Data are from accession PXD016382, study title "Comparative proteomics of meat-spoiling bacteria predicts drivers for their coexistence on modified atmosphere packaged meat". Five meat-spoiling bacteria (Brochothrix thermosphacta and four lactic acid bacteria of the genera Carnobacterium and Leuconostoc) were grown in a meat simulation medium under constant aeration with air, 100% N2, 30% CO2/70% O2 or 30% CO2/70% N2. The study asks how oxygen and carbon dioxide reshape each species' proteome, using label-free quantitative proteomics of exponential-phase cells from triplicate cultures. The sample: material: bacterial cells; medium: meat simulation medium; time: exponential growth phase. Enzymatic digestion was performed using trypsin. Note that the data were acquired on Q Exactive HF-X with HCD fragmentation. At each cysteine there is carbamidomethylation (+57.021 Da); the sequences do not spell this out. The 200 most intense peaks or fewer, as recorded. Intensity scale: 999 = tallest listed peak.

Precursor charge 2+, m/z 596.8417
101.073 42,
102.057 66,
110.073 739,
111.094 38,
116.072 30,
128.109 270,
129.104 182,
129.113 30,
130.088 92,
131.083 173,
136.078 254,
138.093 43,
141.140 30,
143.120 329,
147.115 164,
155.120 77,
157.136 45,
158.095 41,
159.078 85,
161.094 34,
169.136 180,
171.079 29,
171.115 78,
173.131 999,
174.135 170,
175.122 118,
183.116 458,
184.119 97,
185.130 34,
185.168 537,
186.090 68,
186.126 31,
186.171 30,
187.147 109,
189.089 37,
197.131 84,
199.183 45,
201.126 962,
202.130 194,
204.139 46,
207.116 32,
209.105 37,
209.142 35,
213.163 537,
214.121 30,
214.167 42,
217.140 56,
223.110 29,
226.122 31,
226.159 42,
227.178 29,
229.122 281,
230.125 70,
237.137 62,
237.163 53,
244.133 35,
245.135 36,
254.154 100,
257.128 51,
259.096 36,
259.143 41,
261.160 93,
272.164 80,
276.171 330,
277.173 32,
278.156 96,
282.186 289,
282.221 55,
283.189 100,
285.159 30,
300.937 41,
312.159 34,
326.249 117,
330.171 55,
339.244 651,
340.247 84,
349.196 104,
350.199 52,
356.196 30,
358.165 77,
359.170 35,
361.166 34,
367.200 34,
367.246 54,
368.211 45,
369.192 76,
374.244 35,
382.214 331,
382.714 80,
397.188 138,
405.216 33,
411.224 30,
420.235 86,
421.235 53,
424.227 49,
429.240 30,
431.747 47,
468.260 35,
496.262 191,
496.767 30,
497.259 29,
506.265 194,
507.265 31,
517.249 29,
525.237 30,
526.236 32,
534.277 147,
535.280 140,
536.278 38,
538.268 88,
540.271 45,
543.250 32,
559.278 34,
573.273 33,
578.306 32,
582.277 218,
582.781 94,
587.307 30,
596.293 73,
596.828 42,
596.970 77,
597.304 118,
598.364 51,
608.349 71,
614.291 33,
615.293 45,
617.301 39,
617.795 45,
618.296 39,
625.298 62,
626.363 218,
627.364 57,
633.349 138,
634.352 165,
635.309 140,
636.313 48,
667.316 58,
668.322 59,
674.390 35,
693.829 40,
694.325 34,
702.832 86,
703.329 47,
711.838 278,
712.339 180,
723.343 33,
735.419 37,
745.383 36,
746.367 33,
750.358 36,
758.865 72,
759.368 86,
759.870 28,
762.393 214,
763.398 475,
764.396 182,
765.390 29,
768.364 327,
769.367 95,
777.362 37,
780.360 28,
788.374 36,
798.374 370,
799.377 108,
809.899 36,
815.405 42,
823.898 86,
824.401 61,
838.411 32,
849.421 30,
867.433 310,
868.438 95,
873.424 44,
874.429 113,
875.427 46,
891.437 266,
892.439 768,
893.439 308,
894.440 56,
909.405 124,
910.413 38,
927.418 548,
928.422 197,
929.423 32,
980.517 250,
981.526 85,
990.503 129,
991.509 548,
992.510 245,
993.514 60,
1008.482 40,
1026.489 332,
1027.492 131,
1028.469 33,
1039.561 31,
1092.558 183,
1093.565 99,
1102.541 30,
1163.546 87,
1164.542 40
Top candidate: VLIVTENGYGK
Match confidence: firm, 99%
Formula: C54H89N13O17; Calculated monoisotopic mass: 1191.6499 Da; Precursor mass error: +15.8 ppm; Explained intensity: 15%; Cleavages seen: 9 of 10; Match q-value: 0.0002; Taxon: Brochothrix thermosphacta; Precursor neutral mass: 1191.669 Da; Order taken from the database: V1-L2
Explained peaks: 102.057 immonium E | 129.104 y1-H2O | 130.088 y1-NH3 | 136.078 immonium Y | 147.115 y1 | 185.168 a2 | 186.126 y2-H2O | 186.171 a2 iso1 | 204.139 y2 | 213.163 b2 | 214.167 b2 iso1 | 326.249 b3 | 367.200 y3 | 424.227 y4 | 538.268 y5 | 667.316 y6 | 750.358 y7-H2O | 768.364 y7 | 769.367 y7 iso1 | 849.421 y8-H2O | 867.433 y8 | 868.438 y8 iso1 | 980.517 y9 | 981.526 y9 iso1
Likely also present: VTVEEVNAAMK, 2+, precursor 595.82. Ions: 201.126 b2 | 278.156 y2 | 349.196 y3 | 420.235 y4 | 429.240 b4 | 534.277 y5 | 633.349 y6 | 762.393 y7 | 891.437 y8 | 990.503 y9